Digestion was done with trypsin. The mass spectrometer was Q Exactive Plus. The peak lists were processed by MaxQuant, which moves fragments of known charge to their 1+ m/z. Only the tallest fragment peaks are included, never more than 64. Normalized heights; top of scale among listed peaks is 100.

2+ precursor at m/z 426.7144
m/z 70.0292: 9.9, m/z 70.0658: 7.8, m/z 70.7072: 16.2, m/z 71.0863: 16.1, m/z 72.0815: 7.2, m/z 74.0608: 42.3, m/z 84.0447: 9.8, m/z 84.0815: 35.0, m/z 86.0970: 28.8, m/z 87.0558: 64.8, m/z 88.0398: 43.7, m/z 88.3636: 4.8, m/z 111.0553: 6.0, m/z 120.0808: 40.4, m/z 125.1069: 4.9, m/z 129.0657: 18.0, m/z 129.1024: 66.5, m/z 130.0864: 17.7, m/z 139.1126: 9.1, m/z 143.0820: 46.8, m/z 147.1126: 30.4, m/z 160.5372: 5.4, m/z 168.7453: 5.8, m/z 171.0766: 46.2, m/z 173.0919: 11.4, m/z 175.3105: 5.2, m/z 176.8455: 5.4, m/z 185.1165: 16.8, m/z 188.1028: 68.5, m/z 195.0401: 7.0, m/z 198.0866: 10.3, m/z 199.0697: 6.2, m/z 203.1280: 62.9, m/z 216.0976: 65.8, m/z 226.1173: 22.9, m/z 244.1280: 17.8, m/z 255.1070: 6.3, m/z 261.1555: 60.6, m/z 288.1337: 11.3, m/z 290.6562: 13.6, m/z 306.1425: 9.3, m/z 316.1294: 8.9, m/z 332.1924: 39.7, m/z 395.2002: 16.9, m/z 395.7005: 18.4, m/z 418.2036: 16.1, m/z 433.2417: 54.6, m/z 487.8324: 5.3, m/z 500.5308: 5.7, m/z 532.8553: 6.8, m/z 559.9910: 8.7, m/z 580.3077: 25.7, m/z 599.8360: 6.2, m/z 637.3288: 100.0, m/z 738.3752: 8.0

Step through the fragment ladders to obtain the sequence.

The precursor at m/z 426.7144, charge 2+, has a neutral mass of 851.414 Da.

y ladder, read from the C-terminal end, beginning with water plus a proton (19.018):
y1 147.1126: +128.0948 = K
y2 261.1555: +114.0429 = N
y3 332.1924: +71.0369 = A
y4 433.2417: +101.0493 = T
y5 580.3077: +147.0660 = F
y6 637.3288: +57.0211 = G
y7 738.3752: +101.0464 = T
Last y ion to whole peptide (MH+): 114.05 = N

We match the spectrum to NTGFTANK, calculated mass 851.414 Da.

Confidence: high, 99%
Explained peaks: 74.0608 Imm-T, 84.0815 Imm-K-NH3, 87.0558 a1, 120.0808 Imm-F, 129.1024 y1-H2O, 130.0864 y1-NH3, 147.1126 y1, 173.0919 TA internal, 188.1028 a2, 198.0866 b2-H2O, 199.0697 b2-NH3, 216.0976 b2, 244.1280 y2-NH3, 255.1070 b3-H2O, 261.1555 y2, 288.1337 TGF-H2O internal, 290.6562 y5^2, 306.1425 TGF internal, 332.1924 y3, 418.2036 p-NH3^2, 433.2417 y4, 580.3077 y5, 637.3288 y6, 738.3752 y7